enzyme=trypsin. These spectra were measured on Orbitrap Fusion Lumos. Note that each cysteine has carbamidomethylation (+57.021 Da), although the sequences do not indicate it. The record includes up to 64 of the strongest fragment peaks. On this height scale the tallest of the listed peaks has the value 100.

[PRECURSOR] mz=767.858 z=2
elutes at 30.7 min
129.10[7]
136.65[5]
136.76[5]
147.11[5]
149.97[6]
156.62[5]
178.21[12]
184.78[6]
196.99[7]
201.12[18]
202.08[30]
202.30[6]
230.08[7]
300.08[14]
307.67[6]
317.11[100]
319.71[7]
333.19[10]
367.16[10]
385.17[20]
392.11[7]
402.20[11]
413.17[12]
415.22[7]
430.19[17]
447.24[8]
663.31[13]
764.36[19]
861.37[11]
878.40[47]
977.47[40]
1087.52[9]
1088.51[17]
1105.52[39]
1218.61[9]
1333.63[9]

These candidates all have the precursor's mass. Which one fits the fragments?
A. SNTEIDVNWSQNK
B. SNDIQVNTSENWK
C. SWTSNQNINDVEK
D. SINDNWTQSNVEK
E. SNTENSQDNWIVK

B

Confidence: confident
Assignments:
y1-H2O: 129.10
y1: 147.11
b2: 202.08
ND internal: 230.08
b3-NH3: 300.08
b3: 317.11
y2: 333.19
a4: 402.20
b4-NH3: 413.17
b4: 430.19
y3: 447.24
y5: 663.31
y6: 764.36
y7-NH3: 861.37
y7: 878.40
y8: 977.47
y9-H2O: 1087.52
y9: 1105.52
y10: 1218.61
y11: 1333.63